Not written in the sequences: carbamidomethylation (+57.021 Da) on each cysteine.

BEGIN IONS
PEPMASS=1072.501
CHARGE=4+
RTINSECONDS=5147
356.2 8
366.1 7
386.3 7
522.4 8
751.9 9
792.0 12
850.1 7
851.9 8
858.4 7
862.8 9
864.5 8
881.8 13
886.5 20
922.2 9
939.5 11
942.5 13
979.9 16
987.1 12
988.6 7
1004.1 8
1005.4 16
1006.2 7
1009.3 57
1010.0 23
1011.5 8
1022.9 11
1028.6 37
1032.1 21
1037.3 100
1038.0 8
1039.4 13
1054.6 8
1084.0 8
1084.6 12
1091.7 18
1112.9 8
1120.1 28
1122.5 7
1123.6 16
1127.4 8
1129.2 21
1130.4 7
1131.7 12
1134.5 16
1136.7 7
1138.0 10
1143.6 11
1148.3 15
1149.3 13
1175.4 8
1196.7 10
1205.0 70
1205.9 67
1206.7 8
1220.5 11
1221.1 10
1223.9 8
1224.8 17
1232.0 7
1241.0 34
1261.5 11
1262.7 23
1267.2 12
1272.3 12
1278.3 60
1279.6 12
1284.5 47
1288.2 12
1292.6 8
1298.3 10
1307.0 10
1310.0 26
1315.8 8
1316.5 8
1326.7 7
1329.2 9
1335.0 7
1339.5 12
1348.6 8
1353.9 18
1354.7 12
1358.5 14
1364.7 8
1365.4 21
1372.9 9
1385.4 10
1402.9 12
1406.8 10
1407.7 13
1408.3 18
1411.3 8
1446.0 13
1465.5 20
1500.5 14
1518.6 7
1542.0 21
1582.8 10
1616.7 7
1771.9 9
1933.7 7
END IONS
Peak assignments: y13 (1582.8) | y13++ (792.0) | y19++ (1120.1) | y22++ +ANG (1241.0) | y23++ +S (1284.5) | y24++ +C (1364.7) | y25++ +S (1408.3) | y26++ +N (1465.5) | y28+++ +GP (1028.6) | y33+++ (1224.8) | y34+++ +C (1278.3) | y35+++ +L (1315.8) | y36+++ +A (1339.5) | b12 (1261.5) | b30+++ (1038.0) | y21-H2O++ (1196.7) | b8-H2O (858.4) | b18++ or y25+++ (939.5) | b13 or y37+++ (1358.5)
Top hit: VDGALCMEKSLGPNSCSANGPGLYLIHGPN(deam)LYCYSDVEK [likely]
Observed mass: 4285.975 Da

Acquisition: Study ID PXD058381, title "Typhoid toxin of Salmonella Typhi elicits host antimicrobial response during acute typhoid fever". The specimen is from Homo sapiens. Sample details: material: blood plasma, immunodepleted of 14 abundant proteins. Proteolytic enzyme: trypsin. MS instrument: LTQ Orbitrap Elite | fragmentation: CID. Fragment masses are of low resolution, good to about 0.5 m/z.